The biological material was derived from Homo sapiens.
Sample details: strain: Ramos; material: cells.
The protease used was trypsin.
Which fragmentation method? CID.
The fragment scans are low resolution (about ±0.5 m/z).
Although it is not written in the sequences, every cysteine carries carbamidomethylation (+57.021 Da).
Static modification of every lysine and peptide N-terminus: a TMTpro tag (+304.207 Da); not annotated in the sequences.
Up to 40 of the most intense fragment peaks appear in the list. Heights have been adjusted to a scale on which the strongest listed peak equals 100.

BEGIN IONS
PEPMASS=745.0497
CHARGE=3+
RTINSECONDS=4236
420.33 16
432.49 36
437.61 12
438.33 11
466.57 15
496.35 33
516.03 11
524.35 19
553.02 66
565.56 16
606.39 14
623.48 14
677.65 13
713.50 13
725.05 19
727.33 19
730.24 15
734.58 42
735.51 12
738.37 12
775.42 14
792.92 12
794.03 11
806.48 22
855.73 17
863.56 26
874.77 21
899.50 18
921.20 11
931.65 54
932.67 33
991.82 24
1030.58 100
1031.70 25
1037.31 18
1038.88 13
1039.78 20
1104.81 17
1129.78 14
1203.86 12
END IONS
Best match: DWQEQLVVGHNVSFDR (99%)
Mods: only the fixed ones; Molecular formula: C93[13C]7H150N26[15N]2O30; Precursor mass error: +1.1 ppm; Explained intensity: 58%; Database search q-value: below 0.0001; From protein: DNA polymerase subunit gamma-1 (POLG, P54098); Residues: 260-275; Species: Homo sapiens; Order not fixed by the main ion series: D1-Q3, H10-N11, S13-R16
Fragment annotation: b(1) or y(3)-NH3 (420.33) | b(4)++ (432.49) | y(8)++ (466.57) | b(5)++ (496.35) | y(9)++ (516.03) | y(4) (524.35) | b(6)++ (553.02) | y(10)++ (565.56) | b(2) or y(5)-NH3 (606.39) | y(5) (623.48) | b(3) (734.58) | b(3) isotope (735.51) | b(12)++ (855.73) | b(4) (863.56) | y(7) (874.77) | y(8) (931.65) | y(8) isotope (932.67) | b(5) (991.82) | b(6) (1104.81) | y(10) (1129.78) | b(7) (1203.86)